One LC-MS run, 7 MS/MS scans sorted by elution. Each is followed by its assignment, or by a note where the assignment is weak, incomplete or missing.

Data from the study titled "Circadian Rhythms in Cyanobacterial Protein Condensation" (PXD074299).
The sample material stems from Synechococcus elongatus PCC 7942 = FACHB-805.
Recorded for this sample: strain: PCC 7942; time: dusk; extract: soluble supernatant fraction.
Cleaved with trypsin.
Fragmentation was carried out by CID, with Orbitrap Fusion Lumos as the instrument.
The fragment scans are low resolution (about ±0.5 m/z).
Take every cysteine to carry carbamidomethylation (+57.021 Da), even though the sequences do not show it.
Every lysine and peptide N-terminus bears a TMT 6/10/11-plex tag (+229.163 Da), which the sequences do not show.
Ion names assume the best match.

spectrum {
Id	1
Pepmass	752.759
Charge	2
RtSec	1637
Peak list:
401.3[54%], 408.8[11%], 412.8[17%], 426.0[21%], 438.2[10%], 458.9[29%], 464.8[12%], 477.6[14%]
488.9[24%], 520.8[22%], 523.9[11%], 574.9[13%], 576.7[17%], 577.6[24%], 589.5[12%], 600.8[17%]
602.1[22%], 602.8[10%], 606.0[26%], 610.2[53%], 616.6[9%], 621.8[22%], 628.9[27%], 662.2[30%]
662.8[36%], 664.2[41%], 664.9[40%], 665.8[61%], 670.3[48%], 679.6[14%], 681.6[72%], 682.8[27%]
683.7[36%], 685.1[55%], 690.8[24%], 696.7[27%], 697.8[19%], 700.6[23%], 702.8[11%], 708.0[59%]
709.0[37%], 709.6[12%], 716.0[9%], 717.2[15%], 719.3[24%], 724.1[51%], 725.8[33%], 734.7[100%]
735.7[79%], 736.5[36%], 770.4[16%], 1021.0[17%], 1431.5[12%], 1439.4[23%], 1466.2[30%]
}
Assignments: no ion series assigned
Potential peptides: unassigned

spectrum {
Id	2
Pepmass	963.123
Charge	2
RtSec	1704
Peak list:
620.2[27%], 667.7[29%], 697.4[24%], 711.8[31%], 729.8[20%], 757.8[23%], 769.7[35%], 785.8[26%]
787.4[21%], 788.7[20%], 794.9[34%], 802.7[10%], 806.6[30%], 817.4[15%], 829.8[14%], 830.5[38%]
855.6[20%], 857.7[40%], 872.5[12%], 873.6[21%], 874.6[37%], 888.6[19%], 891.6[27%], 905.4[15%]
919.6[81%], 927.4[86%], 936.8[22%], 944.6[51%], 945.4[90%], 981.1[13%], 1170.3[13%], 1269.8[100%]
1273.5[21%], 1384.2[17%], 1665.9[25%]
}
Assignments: no ion series assigned
Potential peptides: unidentified

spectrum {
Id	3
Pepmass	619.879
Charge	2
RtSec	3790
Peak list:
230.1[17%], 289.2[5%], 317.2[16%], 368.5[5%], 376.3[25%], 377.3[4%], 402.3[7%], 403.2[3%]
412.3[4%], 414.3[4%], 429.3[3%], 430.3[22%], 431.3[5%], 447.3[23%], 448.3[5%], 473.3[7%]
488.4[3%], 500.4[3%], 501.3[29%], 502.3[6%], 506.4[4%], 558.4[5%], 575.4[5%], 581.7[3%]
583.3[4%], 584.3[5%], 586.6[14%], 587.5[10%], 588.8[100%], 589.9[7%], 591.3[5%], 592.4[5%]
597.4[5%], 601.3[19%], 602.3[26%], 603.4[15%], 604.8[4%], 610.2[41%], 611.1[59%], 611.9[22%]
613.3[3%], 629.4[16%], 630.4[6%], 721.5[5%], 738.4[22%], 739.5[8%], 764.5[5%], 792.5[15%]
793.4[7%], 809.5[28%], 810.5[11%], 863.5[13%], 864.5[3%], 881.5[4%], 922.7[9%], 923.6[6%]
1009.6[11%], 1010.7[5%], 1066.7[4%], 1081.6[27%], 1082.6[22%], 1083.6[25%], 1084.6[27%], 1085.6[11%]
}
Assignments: {"376.3": "y1 +K", "447.3": "y2 +A", "809.5": "y6", "922.7": "y7 +L", "317.2": "b1 +S", "430.3": "b2 +L", "721.5": "b5 +GSF", "792.5": "b6 +A", "863.5": "b7 +A", "429.3": "y2-H2O", "500.4": "y3-H2O", "501.3": "y3-NH3", "412.3": "b2-H2O", "289.2": "a1", "402.3": "a2", "611.1": "precursor-H2O^2+", "377.3": "y1 iso1", "431.3": "b2 iso1", "448.3": "y2 iso1", "502.3": "y3-NH3 iso1", "793.4": "b6 iso1", "810.5": "y6 iso1", "864.5": "b7 iso1", "923.6": "y7 iso1"}
Potential peptides:
1) SLGSFAAK 0.60

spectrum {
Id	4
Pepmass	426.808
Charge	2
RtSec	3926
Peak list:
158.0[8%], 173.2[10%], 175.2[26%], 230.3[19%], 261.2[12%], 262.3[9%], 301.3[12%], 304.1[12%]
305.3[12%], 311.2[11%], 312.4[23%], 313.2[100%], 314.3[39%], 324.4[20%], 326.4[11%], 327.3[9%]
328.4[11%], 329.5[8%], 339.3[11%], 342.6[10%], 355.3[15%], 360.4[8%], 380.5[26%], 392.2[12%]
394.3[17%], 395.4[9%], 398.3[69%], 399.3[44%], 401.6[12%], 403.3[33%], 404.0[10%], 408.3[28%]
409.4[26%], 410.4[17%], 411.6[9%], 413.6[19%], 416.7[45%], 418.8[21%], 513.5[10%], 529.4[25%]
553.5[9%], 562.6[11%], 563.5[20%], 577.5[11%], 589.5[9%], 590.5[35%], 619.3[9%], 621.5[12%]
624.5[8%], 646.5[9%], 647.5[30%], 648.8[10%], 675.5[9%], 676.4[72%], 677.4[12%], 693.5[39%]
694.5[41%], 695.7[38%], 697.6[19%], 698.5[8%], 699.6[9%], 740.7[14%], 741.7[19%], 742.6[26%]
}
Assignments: no ion series assigned
Potential peptides: no confident match

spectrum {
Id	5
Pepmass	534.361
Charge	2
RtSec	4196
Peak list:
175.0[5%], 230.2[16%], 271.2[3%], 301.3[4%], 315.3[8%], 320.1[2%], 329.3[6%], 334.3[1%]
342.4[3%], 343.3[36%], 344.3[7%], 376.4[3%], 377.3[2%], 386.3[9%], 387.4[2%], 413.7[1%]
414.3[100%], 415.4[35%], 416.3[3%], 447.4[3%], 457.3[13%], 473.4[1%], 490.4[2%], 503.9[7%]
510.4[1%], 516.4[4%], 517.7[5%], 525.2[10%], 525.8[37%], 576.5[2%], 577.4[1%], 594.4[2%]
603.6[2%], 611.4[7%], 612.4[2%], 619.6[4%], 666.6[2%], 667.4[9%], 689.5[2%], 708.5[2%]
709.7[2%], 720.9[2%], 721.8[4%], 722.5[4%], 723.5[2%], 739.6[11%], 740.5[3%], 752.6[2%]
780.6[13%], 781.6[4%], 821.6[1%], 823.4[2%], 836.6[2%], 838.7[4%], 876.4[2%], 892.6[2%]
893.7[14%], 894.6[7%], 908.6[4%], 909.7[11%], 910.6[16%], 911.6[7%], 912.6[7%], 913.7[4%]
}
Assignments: {"175.0": "y1 +R", "611.4": "y5", "739.6": "y6 +Q", "329.3": "b1 +V", "457.3": "b2 +Q", "667.4": "b4 +PL", "780.6": "b5 +I", "893.7": "b6 +L", "271.2": "y2-NH3", "594.4": "y5-NH3", "722.5": "y6-NH3", "301.3": "a1", "525.8": "precursor-H2O^2+", "612.4": "y5 iso1", "723.5": "y6-NH3 iso1", "740.5": "y6 iso1", "781.6": "b5 iso1", "894.6": "b6 iso1"}
Potential peptides:
1) VQPLILR 0.80

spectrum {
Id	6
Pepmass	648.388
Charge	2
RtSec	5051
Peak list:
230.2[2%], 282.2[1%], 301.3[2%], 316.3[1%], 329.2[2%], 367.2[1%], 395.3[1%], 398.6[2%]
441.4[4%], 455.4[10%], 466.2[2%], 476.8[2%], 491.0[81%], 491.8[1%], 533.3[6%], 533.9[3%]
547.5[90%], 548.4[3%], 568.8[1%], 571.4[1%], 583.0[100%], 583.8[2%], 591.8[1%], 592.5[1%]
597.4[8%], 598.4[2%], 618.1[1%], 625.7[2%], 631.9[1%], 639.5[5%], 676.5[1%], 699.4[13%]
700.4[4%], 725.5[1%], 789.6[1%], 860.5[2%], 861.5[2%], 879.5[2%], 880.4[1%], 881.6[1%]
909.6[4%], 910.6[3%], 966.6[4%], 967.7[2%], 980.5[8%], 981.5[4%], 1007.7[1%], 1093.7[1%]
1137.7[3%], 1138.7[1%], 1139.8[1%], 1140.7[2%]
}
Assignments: {"597.4": "y6", "699.4": "b4", "909.6": "b6 +PL", "455.4": "b6^2+", "980.5": "b7 +A", "491.0": "b7^2+", "547.5": "b8^2+ +L", "583.0": "b9^2+ +A", "639.5": "precursor-H2O^2+", "598.4": "y6 iso1", "700.4": "b4 iso1", "910.6": "b6 iso1", "981.5": "b7 iso1"}
Potential peptides:
1) HGFQPLALAI 0.95
Share of listed intensity explained: 83%
Residues the ladder does not order: H1-Q4, P5-L6

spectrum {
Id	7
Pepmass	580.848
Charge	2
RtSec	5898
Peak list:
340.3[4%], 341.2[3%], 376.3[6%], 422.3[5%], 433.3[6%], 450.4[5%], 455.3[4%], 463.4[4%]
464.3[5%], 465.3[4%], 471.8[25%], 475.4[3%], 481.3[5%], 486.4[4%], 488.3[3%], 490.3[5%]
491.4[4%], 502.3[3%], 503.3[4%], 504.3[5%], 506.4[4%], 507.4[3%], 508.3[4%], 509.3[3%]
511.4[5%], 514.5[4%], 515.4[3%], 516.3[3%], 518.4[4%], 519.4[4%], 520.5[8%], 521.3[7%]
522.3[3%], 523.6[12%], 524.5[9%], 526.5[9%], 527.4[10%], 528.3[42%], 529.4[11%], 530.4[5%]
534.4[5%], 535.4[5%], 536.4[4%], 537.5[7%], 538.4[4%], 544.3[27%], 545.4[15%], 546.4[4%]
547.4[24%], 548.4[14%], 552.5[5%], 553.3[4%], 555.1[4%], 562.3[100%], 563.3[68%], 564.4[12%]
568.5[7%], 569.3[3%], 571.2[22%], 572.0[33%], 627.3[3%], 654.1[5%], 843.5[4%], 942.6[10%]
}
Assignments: no ion series assigned
Potential peptides: no peptide assigned